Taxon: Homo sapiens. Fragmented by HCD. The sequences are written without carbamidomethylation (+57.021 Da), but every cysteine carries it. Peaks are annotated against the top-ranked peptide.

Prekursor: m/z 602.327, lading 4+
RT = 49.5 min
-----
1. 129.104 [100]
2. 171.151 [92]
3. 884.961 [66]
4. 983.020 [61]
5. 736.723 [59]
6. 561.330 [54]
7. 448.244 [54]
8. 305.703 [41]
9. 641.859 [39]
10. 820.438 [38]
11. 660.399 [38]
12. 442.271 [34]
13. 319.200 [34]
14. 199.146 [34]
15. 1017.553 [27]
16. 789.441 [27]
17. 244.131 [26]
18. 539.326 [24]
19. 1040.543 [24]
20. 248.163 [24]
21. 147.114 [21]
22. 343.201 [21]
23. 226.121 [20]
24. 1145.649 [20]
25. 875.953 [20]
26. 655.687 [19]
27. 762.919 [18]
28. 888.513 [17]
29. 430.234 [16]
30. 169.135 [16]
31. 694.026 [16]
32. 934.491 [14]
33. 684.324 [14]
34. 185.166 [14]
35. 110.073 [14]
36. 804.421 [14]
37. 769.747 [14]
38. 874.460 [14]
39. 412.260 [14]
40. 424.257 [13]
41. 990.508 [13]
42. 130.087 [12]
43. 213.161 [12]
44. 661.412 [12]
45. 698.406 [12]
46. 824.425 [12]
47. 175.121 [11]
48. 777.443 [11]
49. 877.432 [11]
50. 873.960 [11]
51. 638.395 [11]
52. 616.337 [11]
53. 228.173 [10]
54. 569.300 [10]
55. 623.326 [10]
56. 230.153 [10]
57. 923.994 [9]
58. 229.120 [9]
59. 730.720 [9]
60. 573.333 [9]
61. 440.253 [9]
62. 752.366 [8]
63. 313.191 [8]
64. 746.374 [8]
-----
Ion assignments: 110.073 -> immonium H | 129.104 -> y1-H2O | 130.087 -> y1-NH3 | 147.114 -> y1 | 171.151 -> a2 | 185.166 -> int. VI-CO | 199.146 -> b2 | 213.161 -> int. VI | 228.173 -> int. VK | 229.120 -> int. VE | 230.153 -> y2-H2O | 244.131 -> int. KD | 248.163 -> y2 | 319.200 -> y3 | 343.201 -> int. VKD | 424.257 -> b4-H2O | 430.234 -> y4-H2O | 440.253 -> int. VKDP | 442.271 -> b4 | 448.244 -> y4 | 539.326 -> b5 | 561.330 -> y5 | 573.333 -> y10++ | 623.326 -> y16+++ | 638.395 -> b6 | 641.859 -> y11++ | 655.687 -> y17+++ | 660.399 -> y6 | 694.026 -> y18+++ | 698.406 -> y12++ | 736.723 -> y19+++ | 762.919 -> y13++ | 769.747 -> y20+++ | 789.441 -> y7 | 820.438 -> y14++ | 873.960 -> b15++ | 874.460 -> b15++ iso1 | 875.953 -> y15-H2O++ | 884.961 -> y15++ | 888.513 -> y8 | 934.491 -> y16++ | 983.020 -> y17++ | 1017.553 -> y9 | 1040.543 -> y18++ | 1145.649 -> y10
Plausible peptides: {"VVKDPVEDELHKEVEVIEATK": "99%"}
Mods: none; Species: Homo sapiens; Order not fixed by the main ion series: none